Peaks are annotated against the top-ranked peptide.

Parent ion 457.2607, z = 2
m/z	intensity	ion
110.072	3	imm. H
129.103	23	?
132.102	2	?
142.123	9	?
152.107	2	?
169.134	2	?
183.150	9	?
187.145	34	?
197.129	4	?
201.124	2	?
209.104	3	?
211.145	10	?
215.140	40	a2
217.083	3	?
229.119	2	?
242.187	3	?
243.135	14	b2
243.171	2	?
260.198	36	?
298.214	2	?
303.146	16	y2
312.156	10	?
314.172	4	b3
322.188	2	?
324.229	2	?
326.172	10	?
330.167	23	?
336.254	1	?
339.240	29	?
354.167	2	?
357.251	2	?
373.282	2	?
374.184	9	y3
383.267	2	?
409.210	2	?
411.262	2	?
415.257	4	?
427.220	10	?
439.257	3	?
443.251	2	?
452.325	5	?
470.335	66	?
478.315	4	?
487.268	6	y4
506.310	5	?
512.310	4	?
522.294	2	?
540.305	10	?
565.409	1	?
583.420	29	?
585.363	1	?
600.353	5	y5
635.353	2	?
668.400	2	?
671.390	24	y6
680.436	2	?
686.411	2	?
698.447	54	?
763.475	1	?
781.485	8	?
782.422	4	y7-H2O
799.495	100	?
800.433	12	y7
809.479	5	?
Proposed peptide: LEALIAHF, probability 85%; else other, probability 15%
Calculated monoisotopic mass: 912.5069 Da | Intensity explained: 20% | Cleavages seen: 6 of 7 | Stretches of unproven order: H7-F8
Apparently also in the isolation window: ITDLPIKL (2+, m/z 456.79): y1 (132.102), y2 (260.198), b3 (330.167), y3 (373.282), b4 (443.251), y4 (470.335), b5 (540.305), y5 (583.420), y6 (698.447), b7 (781.485), y7 (799.495)

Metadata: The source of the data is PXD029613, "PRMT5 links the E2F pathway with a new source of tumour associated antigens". The biological material was derived from Homo sapiens. Experimental condition: strain: HCT116; material: colon cancer cells. Peptides analyzed as is, no protease digest. Mass spectrometer: Orbitrap Fusion Lumos.